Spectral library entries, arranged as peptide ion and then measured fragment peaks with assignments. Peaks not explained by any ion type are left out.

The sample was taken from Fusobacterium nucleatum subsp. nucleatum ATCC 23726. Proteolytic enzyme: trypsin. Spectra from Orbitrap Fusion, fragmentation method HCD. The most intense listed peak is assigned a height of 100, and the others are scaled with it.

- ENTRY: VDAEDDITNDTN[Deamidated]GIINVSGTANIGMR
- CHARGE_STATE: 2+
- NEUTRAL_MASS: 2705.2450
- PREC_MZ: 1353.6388
#m/e	I(rel)	Annotation
175.119	32	y1
187.108	7	a2
200.140	7	internal IN-CO
201.087	10	internal AE
215.103	11	b2
228.135	14	internal IN
286.140	11	b3
306.160	8	y2
316.114	16	internal DAE
331.125	10	internal TND
344.146	8	internal DDI
360.104	11	internal EDD
363.182	41	y3
415.182	9	b4
431.142	24	internal DAED
476.264	14	y4
530.210	8	b5
590.308	15	y5
627.226	12	b6-H2O
645.237	30	b6
661.345	20	y6
730.326	8	a7
758.319	8	b7
762.394	11	y7
819.415	40	y8
906.447	100	y9
1005.516	31	y10
1102.536	10	y11-NH3
1119.557	84	y11
1232.642	56	y12
1345.722	11	y13
1402.746	44	y14
1517.777	21	y15
1618.819	20	y16
1733.849	10	y17
1847.908	7	y18
Est. probability: 99%

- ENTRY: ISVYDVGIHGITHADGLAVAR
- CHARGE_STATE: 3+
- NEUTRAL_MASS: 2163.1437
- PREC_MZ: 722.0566
#m/e	I(rel)	Annotation
157.134	42	internal LA-CO
159.113	28	internal SV-CO
171.113	13	internal GI
173.129	27	a2
175.119	34	y1
183.113	19	b2-H2O
185.129	27	internal LA
187.108	19	internal SV
195.088	11	internal HG
201.124	43	b2
242.151	74	internal GLA
251.151	15	internal IH
272.125	11	internal DVG
279.098	18	internal YD
282.182	33	b3-H2O
284.198	14	internal LAV
308.173	24	internal GIH
355.235	27	internal LAVA
357.178	9	internal ADGL
365.194	12	internal GIHG
378.167	26	internal VYD
416.263	13	y4
435.188	11	internal YDVG
465.200	14	internal SVYD
586.369	100	y6
590.828	18	y12++
659.357	100	y13++
701.396	38	y7
732.392	28	b14++
744.410	42	y15++
772.434	54	y8
793.945	39	y16++
851.458	28	y17++
909.493	45	y9
932.991	41	y18++
982.525	11	y19++
1010.541	78	y10
1026.040	17	y20++
1123.624	23	y11
1180.646	100	y12
1317.706	47	y13
1487.813	11	y15
Est. probability: 99%